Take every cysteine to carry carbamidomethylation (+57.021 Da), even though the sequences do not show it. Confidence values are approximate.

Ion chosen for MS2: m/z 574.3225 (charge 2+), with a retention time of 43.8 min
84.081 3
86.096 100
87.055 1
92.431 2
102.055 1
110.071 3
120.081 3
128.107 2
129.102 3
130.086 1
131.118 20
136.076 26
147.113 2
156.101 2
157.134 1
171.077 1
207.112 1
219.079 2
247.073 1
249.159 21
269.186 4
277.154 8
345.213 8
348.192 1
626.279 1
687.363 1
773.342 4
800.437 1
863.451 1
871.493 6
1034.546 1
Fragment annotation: imm(K-NH3) at 84.081; imm(L/I) at 86.096; imm(N) at 87.055; imm(E) at 102.055; y1-H2O at 129.102; y1-NH3 at 130.086; imm(Y) at 136.076; y1 at 147.113; a2 at 249.159; b2 at 277.154; b3 at 348.192; y6 at 687.363; y7 at 800.437; y8 at 871.493; y9 at 1034.546
Proposed sequence: IYALENLPSK
Reliability: high, 99%
Chemical formula: C53H86N12O16; Bond coverage: 5 of 9; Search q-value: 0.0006; Measured neutral mass: 1146.630 Da; Residues the ladder does not order: E5-S9

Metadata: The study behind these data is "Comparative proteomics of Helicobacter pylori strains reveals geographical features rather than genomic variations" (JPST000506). The sample: organism: Helicobacter pylori. The digest was prepared with trypsin.